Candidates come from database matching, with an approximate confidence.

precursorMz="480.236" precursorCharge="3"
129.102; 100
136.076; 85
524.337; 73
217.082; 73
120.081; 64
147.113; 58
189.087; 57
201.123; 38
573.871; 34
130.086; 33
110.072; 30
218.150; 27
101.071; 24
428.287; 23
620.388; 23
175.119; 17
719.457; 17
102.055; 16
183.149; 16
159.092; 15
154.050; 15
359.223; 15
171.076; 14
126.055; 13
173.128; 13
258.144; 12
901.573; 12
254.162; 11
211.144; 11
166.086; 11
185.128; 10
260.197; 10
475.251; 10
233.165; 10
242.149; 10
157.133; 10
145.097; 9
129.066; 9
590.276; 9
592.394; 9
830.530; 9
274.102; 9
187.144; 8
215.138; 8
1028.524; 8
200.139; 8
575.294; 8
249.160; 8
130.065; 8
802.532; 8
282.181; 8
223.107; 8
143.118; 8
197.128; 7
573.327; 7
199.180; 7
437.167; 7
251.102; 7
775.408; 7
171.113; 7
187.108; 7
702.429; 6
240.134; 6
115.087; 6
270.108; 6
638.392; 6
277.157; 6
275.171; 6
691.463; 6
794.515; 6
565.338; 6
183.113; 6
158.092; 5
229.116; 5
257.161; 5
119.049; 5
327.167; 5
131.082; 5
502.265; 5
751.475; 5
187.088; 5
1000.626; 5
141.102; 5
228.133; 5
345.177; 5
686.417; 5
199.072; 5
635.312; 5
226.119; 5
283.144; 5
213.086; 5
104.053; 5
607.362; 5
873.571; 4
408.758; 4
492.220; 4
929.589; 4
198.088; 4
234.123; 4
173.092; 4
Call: YSEGVQSLNWQK
Confidence: confident, 99%
Chemical formula: C64H95N17O21; Calculated monoisotopic mass: 1437.6888 Da; Intensity explained: 28%; Bonds covered: 6 of 11; Species: Drosophila melanogaster
Explained peaks: imm(Q) = 101.071 | imm(E) = 102.055 | y1-H2O+ = 129.102 | y1-NH3+ = 130.086 | imm(Y) = 136.076 | y1+ = 147.113 | imm(W) = 159.092 | a2+ = 223.107 | b2+ = 251.102 | y2-H2O+ = 257.161 | y2-NH3+ = 258.144 | y2+ = 275.171 | b4+ = 437.167 | y4+ = 575.294 | y6+ = 775.408

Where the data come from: Organism of origin: Drosophila melanogaster. The digest was prepared with trypsin. MS2 spectra: HCD, acquired on Q Exactive.